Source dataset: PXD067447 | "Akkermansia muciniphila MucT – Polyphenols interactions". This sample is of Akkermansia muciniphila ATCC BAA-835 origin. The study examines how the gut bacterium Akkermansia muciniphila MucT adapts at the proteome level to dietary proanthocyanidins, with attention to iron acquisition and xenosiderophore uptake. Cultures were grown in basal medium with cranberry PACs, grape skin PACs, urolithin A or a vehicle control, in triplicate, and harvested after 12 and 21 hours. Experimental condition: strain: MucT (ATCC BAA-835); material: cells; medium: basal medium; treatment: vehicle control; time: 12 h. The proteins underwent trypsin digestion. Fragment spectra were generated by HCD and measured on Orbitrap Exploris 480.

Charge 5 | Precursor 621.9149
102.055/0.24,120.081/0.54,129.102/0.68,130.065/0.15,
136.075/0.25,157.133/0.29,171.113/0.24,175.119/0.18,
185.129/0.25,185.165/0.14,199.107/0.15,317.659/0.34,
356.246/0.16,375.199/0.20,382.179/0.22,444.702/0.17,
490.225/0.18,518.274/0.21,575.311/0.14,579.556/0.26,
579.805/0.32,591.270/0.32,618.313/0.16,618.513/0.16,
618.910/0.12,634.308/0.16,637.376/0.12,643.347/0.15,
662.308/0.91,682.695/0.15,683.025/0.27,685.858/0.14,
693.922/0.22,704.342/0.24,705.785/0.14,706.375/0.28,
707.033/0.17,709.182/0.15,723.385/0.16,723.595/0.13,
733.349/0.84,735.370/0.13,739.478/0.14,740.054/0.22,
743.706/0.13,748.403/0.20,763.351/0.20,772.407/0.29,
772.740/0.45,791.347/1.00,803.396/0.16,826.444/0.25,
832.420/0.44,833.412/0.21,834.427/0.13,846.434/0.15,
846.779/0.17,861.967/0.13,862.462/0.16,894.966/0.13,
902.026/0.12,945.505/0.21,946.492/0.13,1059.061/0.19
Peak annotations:
  175.12 y1 +R
  375.20 y3 +AE
  490.23 y4 +D
  591.27 y5 +T
  733.35 y7 +AA
  832.42 y8 +V
  945.51 y9 +L
  894.97 y16^2
  682.70 y19^3 +GSL
  1059.06 y20^2 +A
  706.38 y20^3
  740.05 y21^3 +T
  772.41 y22^3 +P
  662.31 b5
  791.35 b6 +E
  444.70 b7^2 +P
  634.31 a5
  763.35 a6
  618.31 prec-18^5
  618.51 prec-17^5
  171.11 internal VA
  199.11 internal PT
  102.06 Imm-E
  120.08 Imm-F
  683.03 y19^3 iso1
  772.74 y22^3 iso1
Ranked matches: {"GDRWFEPTAGSLEAMRDLKLVAATDAER": 0.90}
PTMs: none
Formula: C134H213N39O44S
Calculated mass: 3104.5349 Da
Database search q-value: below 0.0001